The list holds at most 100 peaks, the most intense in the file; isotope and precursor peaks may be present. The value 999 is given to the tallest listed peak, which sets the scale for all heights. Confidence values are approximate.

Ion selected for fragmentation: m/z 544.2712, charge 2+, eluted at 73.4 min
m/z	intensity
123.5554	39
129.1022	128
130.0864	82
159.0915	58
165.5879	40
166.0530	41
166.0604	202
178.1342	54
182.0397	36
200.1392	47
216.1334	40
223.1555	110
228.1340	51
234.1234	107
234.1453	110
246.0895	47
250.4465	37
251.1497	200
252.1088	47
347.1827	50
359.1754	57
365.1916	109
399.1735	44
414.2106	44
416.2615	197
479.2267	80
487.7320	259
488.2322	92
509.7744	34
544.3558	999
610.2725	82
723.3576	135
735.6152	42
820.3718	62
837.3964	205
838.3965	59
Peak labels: y2+ +SK (234.1453), y4+ +NM (479.2267), y5+ +M (610.2725), y7+ +NL (837.3964), y8++ +H (487.7320), b2+ +IH (251.1497), b3+ +N (365.1916), b6+ +LMN (723.3576), y1-H2O+ (129.1022), y1-NH3+ (130.0864), y2-H2O+ (216.1334), y7-NH3+ (820.3718), b3-H2O+ (347.1827), a2+ (223.1555), int NL-CO (200.1392), int NL (228.1340), int MN (246.0895), int HN (252.1088), int NLM (359.1754), y8++ isotope (488.2322), y7+ isotope (838.3965)
Best hit: IHNLMNMSK (confident)
Molecular formula: C45H78N14O13S2
Mass error: -3.3 ppm
Backbone bonds with an ion: 7 of 8
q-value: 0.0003
Protein: Eukaryotic translation initiation factor 3 subunit A (LOC113502878, A0A7E5WI27)
Taxon: Trichoplusia ni
Neutral mass: 1086.528 Da

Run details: The sample was taken from Trichoplusia ni. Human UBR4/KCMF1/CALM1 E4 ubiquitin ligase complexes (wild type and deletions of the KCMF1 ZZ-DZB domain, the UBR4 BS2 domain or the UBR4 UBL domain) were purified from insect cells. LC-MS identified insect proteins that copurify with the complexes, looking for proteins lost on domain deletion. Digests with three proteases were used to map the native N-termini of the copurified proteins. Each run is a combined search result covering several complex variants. Recorded for this sample: strain: High Five cells; material: purified recombinant human UBR4/KCMF1/CALM1 complex with copurified insect proteins; extract: HisTrap affinity and size-exclusion purification. Cleavage enzyme: trypsin. Instrument and fragmentation method: Orbitrap Exploris 480, HCD.